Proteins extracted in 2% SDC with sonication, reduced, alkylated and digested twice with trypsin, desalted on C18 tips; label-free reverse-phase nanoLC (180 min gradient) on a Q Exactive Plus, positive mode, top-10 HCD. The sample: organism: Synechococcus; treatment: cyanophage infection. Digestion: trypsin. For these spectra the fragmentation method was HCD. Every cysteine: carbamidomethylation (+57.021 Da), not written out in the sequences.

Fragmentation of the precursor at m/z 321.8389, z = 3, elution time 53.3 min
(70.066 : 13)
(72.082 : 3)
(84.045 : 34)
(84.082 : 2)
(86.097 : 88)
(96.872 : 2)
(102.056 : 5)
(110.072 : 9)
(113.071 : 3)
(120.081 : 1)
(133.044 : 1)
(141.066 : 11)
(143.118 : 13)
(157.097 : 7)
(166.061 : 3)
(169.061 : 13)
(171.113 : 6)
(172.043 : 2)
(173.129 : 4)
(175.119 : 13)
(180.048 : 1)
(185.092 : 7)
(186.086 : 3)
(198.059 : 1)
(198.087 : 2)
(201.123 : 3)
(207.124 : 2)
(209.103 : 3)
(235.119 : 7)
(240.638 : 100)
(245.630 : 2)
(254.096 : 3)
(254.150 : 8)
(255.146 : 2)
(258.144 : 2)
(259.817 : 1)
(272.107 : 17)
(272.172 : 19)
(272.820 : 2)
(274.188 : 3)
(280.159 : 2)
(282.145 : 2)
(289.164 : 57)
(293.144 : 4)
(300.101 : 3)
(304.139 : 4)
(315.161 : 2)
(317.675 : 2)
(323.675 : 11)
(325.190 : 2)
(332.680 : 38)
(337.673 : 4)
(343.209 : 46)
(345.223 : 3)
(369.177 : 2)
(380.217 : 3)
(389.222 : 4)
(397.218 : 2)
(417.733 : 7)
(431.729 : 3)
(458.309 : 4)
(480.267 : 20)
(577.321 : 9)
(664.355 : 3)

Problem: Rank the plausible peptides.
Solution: EGLSPHAPR
Match probability: 0.99
Other contenders: nothing close

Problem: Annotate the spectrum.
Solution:
70.07: Imm-P
84.05: Imm-E-H2O
86.10: Imm-L/I
102.06: a1
110.07: Imm-H
143.12: int. GL-CO
157.10: int. SP-CO
169.06: b2-H2O
171.11: int. GL
173.13: int. LS-CO
175.12: y1
185.09: int. SP
201.12: int. LS
207.12: int. PH-CO
209.10: int. HA
235.12: int. PH
240.64: y4++
255.15: y2-NH3
258.14: int. GLS
259.82: y7+++
272.17: y2
282.15: b3-H2O
289.16: y5++
323.68: y6-H2O++
332.68: y6++
343.21: y3
369.18: b4-H2O
380.22: y7-H2O++
389.22: y7++
417.73: y8++
480.27: y4
577.32: y5
664.36: y6